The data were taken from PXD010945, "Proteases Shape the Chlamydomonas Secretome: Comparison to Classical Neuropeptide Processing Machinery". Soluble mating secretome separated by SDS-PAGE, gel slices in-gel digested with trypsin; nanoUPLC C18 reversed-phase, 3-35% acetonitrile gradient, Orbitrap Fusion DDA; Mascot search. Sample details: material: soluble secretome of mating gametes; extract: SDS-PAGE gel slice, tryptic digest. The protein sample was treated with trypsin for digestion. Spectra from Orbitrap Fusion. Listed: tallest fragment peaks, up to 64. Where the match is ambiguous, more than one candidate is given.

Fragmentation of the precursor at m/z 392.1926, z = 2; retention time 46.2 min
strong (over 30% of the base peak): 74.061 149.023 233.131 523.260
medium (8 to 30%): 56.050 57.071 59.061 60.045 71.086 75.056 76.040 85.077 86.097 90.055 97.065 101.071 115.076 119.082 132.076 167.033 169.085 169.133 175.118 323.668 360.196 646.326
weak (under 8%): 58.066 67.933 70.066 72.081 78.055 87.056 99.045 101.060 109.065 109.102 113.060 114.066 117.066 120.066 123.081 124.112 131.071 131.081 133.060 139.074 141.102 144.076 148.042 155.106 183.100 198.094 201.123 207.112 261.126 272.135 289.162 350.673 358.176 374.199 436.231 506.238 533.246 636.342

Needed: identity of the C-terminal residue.
That is arginine (R).

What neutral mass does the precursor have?
With 1.00728 as the proton mass, (m/z − 1.00728) × 2 = 782.371 Da.

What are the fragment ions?
y5 523.260
a2 233.131
y4 360.196
imm. L/I 86.097
y1 175.118
y5-NH3 506.238
y6 636.342
b2 261.126

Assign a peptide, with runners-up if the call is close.
M[Oxidation]LYGGAR (strong, 95%)

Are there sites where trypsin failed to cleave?
None present.

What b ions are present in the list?
b2.